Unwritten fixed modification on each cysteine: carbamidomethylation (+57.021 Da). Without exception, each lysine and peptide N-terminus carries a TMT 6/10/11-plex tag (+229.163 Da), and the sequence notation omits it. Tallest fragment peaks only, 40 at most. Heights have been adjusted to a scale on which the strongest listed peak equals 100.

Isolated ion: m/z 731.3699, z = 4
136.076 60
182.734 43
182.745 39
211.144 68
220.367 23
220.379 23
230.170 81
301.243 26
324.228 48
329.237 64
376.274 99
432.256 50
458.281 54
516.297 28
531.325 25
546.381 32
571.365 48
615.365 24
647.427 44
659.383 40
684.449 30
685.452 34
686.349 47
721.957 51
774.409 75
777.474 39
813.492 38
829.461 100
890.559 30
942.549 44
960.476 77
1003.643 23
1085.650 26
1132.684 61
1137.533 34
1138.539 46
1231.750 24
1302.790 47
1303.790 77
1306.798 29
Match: ANTVDVIEENGVSEYLGEN(deam)GAVTGVR
Probability: 0.90
Chemical formula: C121[13C]4H201N32[15N]O47
Monoisotopic mass: 2921.4457 Da
Precursor error: +1.6 ppm
Intensity explained: 33%
Residues the ladder does not order: A1-T3, D5-V6, E8-L16, G17-E18, G20-A21, T23-R26
Labelled peaks: 136.08 -> imm Y; 230.17 -> tag ion; 432.26 -> y4; 516.30 -> b3; 531.33 -> y5; 615.37 -> b4; 659.38 -> y7; 774.41 -> y8; 829.46 -> b6; 942.55 -> b7; 960.48 -> y10

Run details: The analysed material came from Oceanidesulfovibrio marinus. Sample conditions: run type: fraction series; strain: CS1; material: cells. Peptides were generated by digestion with trypsin. For these measurements the instrument was Q Exactive Plus and fragmentation was done by HCD.